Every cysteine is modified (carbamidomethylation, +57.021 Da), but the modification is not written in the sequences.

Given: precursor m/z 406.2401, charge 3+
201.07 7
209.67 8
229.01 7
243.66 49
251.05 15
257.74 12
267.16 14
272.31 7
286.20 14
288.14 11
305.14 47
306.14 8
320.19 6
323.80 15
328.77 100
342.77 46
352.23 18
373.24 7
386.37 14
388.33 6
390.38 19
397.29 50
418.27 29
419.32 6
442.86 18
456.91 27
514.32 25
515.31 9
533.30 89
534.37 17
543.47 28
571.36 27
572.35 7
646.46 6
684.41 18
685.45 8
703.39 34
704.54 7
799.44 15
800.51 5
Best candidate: MRILGLDLGTK
Match confidence: 99%
Alternatives: none
Monoisotopic mass: 1215.7009 Da
Error: -2.0 ppm
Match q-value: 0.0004
Protein: Putative pre-16S rRNA nuclease (yrrK, O34634)
Position in protein: 1-11
Residues whose order the peaks leave open: G9-K11
Annotated peaks:
533.30	y5
305.14	y3
342.77	b6 2+
703.39	y7
418.27	y4
543.47	y10 2+
456.91	b8 2+
571.36	b5
514.32	b4
684.41	b6
352.23	y7 2+
534.37	y5 13C
323.80	y6 2+
799.44	b7
286.20	b5 2+
267.16	y5 2+
257.74	b4 2+
288.14	b2
515.31	b4 13C
685.45	b6 13C
209.67	y4 2+
704.54	y7 13C
373.24	a3
572.35	b5 13C
201.07	b3 2+
419.32	y4 13C
646.46	y6
800.51	b7 13C

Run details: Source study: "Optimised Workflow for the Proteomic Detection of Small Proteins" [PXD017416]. This sample is of Bacillus subtilis subsp. subtilis str. 168 origin. Sample details: strain: 168 trp+; material: cells (intracellular proteins); extract: Lys-C digest; method: LTQ Orbitrap Elite, CID. MS/MS fragmentation: CID. Fragments were measured at unit resolution, so match them within 0.5 m/z.